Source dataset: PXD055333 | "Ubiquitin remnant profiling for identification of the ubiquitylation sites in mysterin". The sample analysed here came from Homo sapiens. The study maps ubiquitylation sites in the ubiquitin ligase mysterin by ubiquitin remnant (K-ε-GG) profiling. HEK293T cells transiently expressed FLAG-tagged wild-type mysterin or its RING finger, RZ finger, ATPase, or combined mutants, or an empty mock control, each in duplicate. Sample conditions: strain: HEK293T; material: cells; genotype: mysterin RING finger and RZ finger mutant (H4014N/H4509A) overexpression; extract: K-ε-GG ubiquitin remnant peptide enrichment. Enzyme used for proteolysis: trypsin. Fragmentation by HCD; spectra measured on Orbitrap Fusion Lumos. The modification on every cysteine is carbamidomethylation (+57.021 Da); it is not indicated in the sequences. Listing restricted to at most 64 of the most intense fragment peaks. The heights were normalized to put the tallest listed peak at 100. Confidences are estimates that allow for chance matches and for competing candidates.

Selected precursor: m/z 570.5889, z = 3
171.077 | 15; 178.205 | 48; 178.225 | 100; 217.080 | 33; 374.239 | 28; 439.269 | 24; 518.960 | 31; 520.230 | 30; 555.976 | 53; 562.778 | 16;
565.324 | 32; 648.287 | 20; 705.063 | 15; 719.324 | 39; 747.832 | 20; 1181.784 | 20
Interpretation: TDTSQESK(gg)AQANCR (90%)
PTMs: a diglycine remnant of ubiquitin on K8; Elemental formula: C64H108N24O29S; Theoretical neutral mass: 1708.7435 Da; Mass error: +0.8 ppm; Explained intensity: 23%; Source protein: Exportin-5 (XPO5, Q9HAV4); Location: 209-222; Precursor neutral mass: 1708.745 Da; Order not shown by the fragments: T1-D2, T3-K8, A11-R14
Fragment assignments: {"y4": 520.230, "y5": 648.287, "y6": 719.324, "b2": 217.080}